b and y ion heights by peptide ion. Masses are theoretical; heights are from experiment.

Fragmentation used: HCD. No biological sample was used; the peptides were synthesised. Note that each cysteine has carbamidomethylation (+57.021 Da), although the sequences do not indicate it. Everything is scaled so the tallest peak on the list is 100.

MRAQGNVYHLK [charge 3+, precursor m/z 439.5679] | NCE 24
#1 560.319   100.0 <y4>
#2 658.309   70.9 <b6>
#3 329.658   34.0 <b6++>
#4 147.113   32.6 <y1>
#5 544.266   24.3 <b5>
#6 487.245   22.3 <b4>
#7 397.256   20.6 <y3>
#8 260.197   16.6 <y2>
#9 529.253   16.1 <b9++>
#10 387.219   13.2 <y6++>
#11 593.328   13.1 <y10++>
#12 757.377   12.9 <b7>
#13 585.795   12.2 <b10++>
#14 415.730   11.7 <y7++>
#15 379.192   11.6 <b7++>
#16 773.430   11.5 <y6>
#17 272.637   7.4 <b5++>

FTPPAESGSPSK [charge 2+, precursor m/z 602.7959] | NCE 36
#1 478.738   100.0 <y10++>
#2 859.416   54.5 <y9>
#3 430.211   42.0 <y9++>
#4 956.468   30.4 <y10>
#5 762.363   19.2 <y8>
#6 331.198   16.6 <y3>
#7 691.326   11.7 <y7>
#8 562.283   11.0 <y6>
#9 147.113   8.7 <y1>
#10 249.123   6.1 <b2>
#11 475.251   4.0 <y5>
#12 234.145   3.1 <y2>
#13 418.230   2.8 <y4>

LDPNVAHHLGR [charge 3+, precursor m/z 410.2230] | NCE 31
#1 500.775   100.0 <y9++>
#2 452.249   47.6 <y8++>
#3 690.379   43.9 <y6>
#4 619.342   28.4 <y5>
#5 482.283   27.4 <y4>
#6 229.118   25.7 <b2>
#7 395.228   21.3 <y7++>
#8 241.645   17.7 <y4++>
#9 345.224   15.4 <y3>
#10 345.693   14.2 <y6++>
#11 789.448   14.1 <y7>
#12 310.175   13.7 <y5++>
#13 175.119   13.4 <y1>
#14 232.140   10.2 <y2>
#15 558.289   9.9 <y10++>
#16 903.491   8.7 <y8>

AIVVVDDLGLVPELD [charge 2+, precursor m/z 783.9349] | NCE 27
#1 473.224   100.0 <y4>
#2 247.129   29.1 <y2>
#3 882.493   22.7 <b9>
#4 712.388   16.3 <b7>
#5 284.197   14.6 <b3>
#6 995.577   14.0 <b10>
#7 572.293   12.7 <y5>
#8 383.265   11.7 <b4>
#9 185.128   8.4 <b2>
#10 482.334   6.0 <b5>
#11 1094.646   5.6 <b11>
#12 134.045   5.2 <y1>
#13 825.472   4.5 <b8>
#14 597.361   3.2 <b6>

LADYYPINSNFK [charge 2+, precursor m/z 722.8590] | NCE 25
#1 819.436   100.0 <y7>
#2 300.155   28.0 <b3>
#3 982.499   23.8 <y8>
#4 626.282   12.7 <b5>
#5 463.219   12.6 <b4>
#6 1260.589   12.1 <y10>
#7 185.128   12.0 <b2>
#8 722.383   7.0 <y6>
#9 1145.563   6.5 <y9>
#10 609.299   5.0 <y5>
#11 491.753   4.7 <y8++>
#12 410.222   3.6 <y7++>
#13 495.256   3.0 <y4>
#14 1331.627   2.3 <y11>
#15 408.224   1.2 <y3>
#16 294.181   0.9 <y2>
#17 147.113   0.9 <y1>
#18 630.798   0.6 <y10++>
#19 836.419   0.5 <b7>
#20 573.285   0.5 <y9++>
#21 666.317   0.4 <y11++>
#22 950.462   0.3 <b8>
#23 1298.605   0.1 <b11>
#24 1151.537   0.1 <b10>
#25 1037.494   0.1 <b9>

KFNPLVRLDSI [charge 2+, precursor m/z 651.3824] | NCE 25
#1 912.551   100.0 <y8>
#2 542.319   67.6 <b9++>
#3 1026.594   66.2 <y9>
#4 1173.663   53.7 <y10>
#5 390.214   32.2 <b3>
#6 276.171   24.5 <b2>
#7 603.346   17.0 <y5>
#8 585.835   15.8 <b10++>
#9 456.779   13.0 <y8++>
#10 513.801   11.3 <y9++>
#11 702.414   10.2 <y6>
#12 699.419   8.2 <b6>
#13 219.134   6.6 <y2>
#14 815.499   5.6 <y7>
#15 484.806   5.2 <b8++>
#16 600.350   4.8 <b5>
#17 587.335   4.6 <y10++>
#18 132.102   2.5 <y1>
#19 855.520   2.5 <b7>
#20 428.264   1.3 <b7++>

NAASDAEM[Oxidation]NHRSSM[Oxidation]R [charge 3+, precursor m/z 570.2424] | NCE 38
#1 625.772   100.0 <y10++>
#2 726.801   78.9 <y12++>
#3 762.320   75.1 <y13++>
#4 186.087   55.0 <b2>
#5 525.732   43.8 <y8++>
#6 175.119   43.5 <y1>
#7 683.285   42.4 <y11++>
#8 257.124   14.3 <b3>
#9 452.214   12.8 <y7++>
#10 590.253   11.4 <y9++>

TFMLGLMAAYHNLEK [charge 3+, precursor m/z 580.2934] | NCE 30
#1 249.123   100.0 <b2>
#2 945.479   70.2 <y8>
#3 623.816   69.4 <y11++>
#4 874.442   55.5 <y7>
#5 680.358   52.1 <y12++>
#6 745.878   51.4 <y13++>
#7 1076.519   51.0 <y9>
#8 538.763   36.2 <y9++>
#9 147.113   35.1 <y1>
#10 803.405   32.3 <y6>
#11 640.341   26.4 <y5>
#12 1246.625   25.8 <y11>
#13 473.243   24.0 <y8++>
#14 595.305   18.6 <y10++>
#15 380.164   16.6 <b3>
#16 503.282   6.5 <y4>
#17 819.413   6.4 <y14++>
#18 276.155   4.0 <y2>

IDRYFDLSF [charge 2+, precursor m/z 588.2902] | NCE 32
#1 810.378   100.0 <b6>
#2 166.086   60.0 <y1>
#3 253.118   46.8 <y2>
#4 923.462   32.8 <b7>
#5 1010.494   17.6 <b8>
#6 1062.489   10.7 <y8>
#7 405.693   9.9 <b6++>
#8 695.351   8.0 <b5>
#9 385.219   4.9 <b3>
#10 229.118   3.1 <b2>
#11 505.751   2.5 <b8++>
#12 548.283   2.3 <b4>